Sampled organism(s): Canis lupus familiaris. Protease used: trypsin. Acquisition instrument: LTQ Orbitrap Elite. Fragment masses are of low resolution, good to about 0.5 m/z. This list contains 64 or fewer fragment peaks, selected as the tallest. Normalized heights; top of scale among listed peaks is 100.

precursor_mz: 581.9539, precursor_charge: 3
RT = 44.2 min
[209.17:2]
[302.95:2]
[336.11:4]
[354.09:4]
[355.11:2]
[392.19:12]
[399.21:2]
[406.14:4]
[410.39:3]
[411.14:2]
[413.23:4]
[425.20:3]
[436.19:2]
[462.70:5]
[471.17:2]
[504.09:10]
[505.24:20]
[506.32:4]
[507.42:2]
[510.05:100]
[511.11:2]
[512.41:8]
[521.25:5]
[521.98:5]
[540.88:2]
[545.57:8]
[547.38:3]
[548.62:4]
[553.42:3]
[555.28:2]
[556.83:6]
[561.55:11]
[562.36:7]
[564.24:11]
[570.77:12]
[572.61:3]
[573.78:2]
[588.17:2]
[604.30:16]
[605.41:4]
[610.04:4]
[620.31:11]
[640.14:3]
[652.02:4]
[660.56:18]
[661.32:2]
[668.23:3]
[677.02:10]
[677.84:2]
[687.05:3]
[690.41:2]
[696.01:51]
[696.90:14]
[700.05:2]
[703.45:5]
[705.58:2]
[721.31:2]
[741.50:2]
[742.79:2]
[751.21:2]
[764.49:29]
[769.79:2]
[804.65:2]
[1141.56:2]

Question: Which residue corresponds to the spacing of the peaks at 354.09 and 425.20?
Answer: A difference of 71.11 is observed; it matches alanine (A), residue mass 71.04.

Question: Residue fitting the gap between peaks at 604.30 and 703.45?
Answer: The residue mass of valine (V) is 99.07, which matches the gap of 99.15.

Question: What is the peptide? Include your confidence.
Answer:
  SEHATERETVVLGC(+57.02)R: secure

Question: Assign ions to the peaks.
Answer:
- y3, 392.19
- y4, 505.24
- y5, 604.30
- y6, 703.45
- y9^2+, 545.57
- y10^2+, 610.04
- y11^2+, 660.56
- y12^2+, 696.01
- y13^2+, 764.49
- y13^3+, 510.05
- b3, 354.09
- b4, 425.20
- b7^2+, 406.14
- b9^2+, 521.25
- b10^2+, 570.77
- b11^2+, 620.31
- b12^2+, 677.02
- b13^2+, 705.58
- y13-18^3+, 504.09
- b3-18, 336.11
- y4 isotope, 506.32
- y5 isotope, 605.41

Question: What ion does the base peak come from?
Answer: The signal at m/z 510.05 corresponds to y13^3+, namely the last 13 residues (HATERETVVLGCR), charge 3+.

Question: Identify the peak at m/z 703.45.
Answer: m/z 703.45 represents y6, namely the last 6 residues (VVLGCR), charge 1+.

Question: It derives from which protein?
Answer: Basigin (BSG, A0A8P0PQH6), residues 113 to 127 (shared; other genes: 2).

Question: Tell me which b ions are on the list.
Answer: b3, b4, b7, b9, b10, b11, b12 and b13.